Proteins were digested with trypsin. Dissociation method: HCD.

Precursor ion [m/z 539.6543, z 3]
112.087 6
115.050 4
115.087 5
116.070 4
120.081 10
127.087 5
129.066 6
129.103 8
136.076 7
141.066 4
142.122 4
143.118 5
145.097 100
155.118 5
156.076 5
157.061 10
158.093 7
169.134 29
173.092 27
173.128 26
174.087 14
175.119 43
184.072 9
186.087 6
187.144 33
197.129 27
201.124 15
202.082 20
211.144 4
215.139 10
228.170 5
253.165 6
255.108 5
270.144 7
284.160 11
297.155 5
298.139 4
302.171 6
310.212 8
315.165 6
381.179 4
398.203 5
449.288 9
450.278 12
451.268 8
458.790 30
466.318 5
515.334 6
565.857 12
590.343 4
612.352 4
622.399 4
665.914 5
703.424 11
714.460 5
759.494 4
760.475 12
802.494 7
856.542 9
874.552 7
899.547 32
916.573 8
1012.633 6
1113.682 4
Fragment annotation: y1 175.119, y3 451.268, y7 916.573, y7²⁺ 458.790, y8²⁺ 515.334, y9²⁺ 565.857, y10²⁺ 622.399, y11²⁺ 665.914, b2 173.092, y1-NH3 158.093, y4-NH3 590.343, y5-NH3 703.424, y6-NH3 802.494, y7-NH3 899.547, y7-NH3²⁺ 450.278, y8-NH3 1012.633, y9-NH3 1113.682, a2 145.097, int PV-CO 169.134, int SL-CO 173.128, int NS-CO 174.087, int NS-H2O 184.072, int AN 186.087, int LT-CO 187.144, int PV 197.129, int SL 201.124, int NS 202.082, int LP 211.144, int LT 215.139, int SLT-H2O 284.160, int NSL-H2O 297.155, int SLT 302.171, int LPV 310.212, int NSL 315.165, int PVLR 466.318, imm. R-NH3 112.087, imm. Y 136.076
What it could be:
#1 TANSLTLPVLRYLR [near certain]
Precursor error: +0.1 ppm
Backbone bonds with an ion: 8 of 13
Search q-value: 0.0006
Neutral mass: 1615.941 Da
Order not shown by the fragments: T1-A2, P8-R11, Y12-L13